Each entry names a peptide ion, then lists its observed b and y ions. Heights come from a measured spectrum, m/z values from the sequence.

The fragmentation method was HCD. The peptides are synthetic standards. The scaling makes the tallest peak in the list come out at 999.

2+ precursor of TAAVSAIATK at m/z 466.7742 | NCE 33
147.113	60	y_1
173.092	999	b_2
244.129	490	b_3
248.160	180	y_2
319.198	300	y_3
343.198	120	b_4
345.213	20	y_7(2+)
432.282	110	y_4
501.267	10	b_6
503.319	100	y_5
590.351	589	y_6
614.351	20	b_7
689.419	280	y_7
760.456	559	y_8
831.493	60	y_9

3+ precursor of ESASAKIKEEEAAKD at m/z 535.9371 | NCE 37
134.045	390	y_1
217.082	240	b_2
262.140	999	y_2
288.119	50	b_3
333.177	390	y_3
375.151	20	b_4
404.214	360	y_4
408.235	20	b_8(2+)
446.188	20	b_5
460.222	160	y_8(2+)
472.756	20	b_9(2+)
516.764	120	y_9(2+)
533.257	300	y_5
537.277	20	b_10(2+)
574.283	30	b_6
580.812	250	y_10(2+)
616.330	260	y_11(2+)
659.846	440	y_12(2+)
662.299	230	y_6
687.367	70	b_7
695.365	310	y_13(2+)
736.883	30	b_14(2+)
738.881	200	y_14(2+)
791.342	270	y_7
815.462	20	b_8
919.437	280	y_8
944.505	30	b_9
1032.521	190	y_9
1160.616	40	y_10

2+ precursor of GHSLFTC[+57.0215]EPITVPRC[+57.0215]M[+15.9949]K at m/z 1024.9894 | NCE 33
195.088	999	b_2
282.120	839	b_3
395.204	380	b_4
542.272	410	b_5
643.320	579	b_6
707.333	629	y_5
803.350	80	b_7
806.401	80	y_6
907.449	80	y_7
932.393	340	b_8
1117.586	609	y_9
1246.628	90	y_10
1342.646	320	b_12
1507.707	70	y_12

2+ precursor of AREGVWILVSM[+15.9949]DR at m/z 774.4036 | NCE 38
175.119	999	y_1
228.146	176	b_2
290.146	118	y_2
357.188	118	b_3
513.278	118	b_5
699.357	235	b_6
736.366	59	y_6
812.441	353	b_7
925.525	294	b_8
1024.594	176	b_9

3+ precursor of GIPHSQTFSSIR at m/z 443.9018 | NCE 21
171.113	120	b_2
231.637	10	y_4(2+)
305.171	10	y_5(2+)
375.235	30	y_3
462.267	180	y_4
531.770	30	y_9(2+)
580.296	999	y_10(2+)
609.336	50	y_5
710.383	10	y_6
721.363	20	b_7
925.474	30	y_8

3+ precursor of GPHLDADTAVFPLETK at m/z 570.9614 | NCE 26
147.113	20	y_1
248.160	50	y_2
294.174	200	y_5(2+)
367.708	220	y_6(2+)
377.203	40	y_3
404.185	90	b_8(2+)
405.224	10	b_4
439.704	160	b_9(2+)
489.238	40	b_10(2+)
490.287	60	y_4
520.251	30	b_5
587.340	999	y_5
591.289	50	b_6
706.315	110	b_7
734.408	809	y_6
807.363	190	b_8
833.477	370	y_7
878.400	709	b_9
904.514	50	y_8
977.469	320	b_10
1124.537	40	b_11

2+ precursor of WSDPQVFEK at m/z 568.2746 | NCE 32
147.113	150	y_1
274.119	140	b_2
276.155	100	y_2
374.205	230	y_6(2+)
389.146	50	b_3
423.224	360	y_3
486.198	40	b_4
522.292	190	y_4
650.351	60	y_5
713.325	10	b_6
747.404	999	y_6
862.430	280	y_7
949.463	370	y_8

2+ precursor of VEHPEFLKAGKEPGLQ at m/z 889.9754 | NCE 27
147.076	100	y_1
229.118	20	b_2
260.160	50	y_2
317.182	30	y_3
366.177	979	b_3
414.235	999	y_4
543.277	70	y_5
592.273	80	b_5
671.372	20	y_6
683.362	40	b_12(2+)
707.390	380	y_13(2+)
728.394	110	y_7
731.888	40	b_13(2+)
739.341	100	b_6
760.399	50	b_14(2+)
775.920	599	y_14(2+)
799.431	170	y_8
816.941	579	b_15(2+)
840.441	40	y_15(2+)
852.425	150	b_7
927.526	150	y_9
980.520	70	b_8
1040.610	60	y_10
1051.557	50	b_9
1108.579	40	b_10
1187.678	70	y_11
1236.674	90	b_11
1316.721	50	y_12
1365.716	330	b_12
1413.774	599	y_13
1632.874	20	b_15

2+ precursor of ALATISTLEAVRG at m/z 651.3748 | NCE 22
185.128	290	b_2
232.140	190	y_2
256.166	180	b_3
331.209	60	y_3
357.213	280	b_4
402.246	100	y_4
470.297	170	b_5
523.796	40	y_10(2+)
531.289	270	y_5
557.329	80	b_6
559.314	100	y_11(2+)
613.859	100	b_12(2+)
644.373	200	y_6
745.420	240	y_7
832.452	999	y_8
945.536	300	y_9
971.541	40	b_10
1046.584	260	y_10
1117.621	270	y_11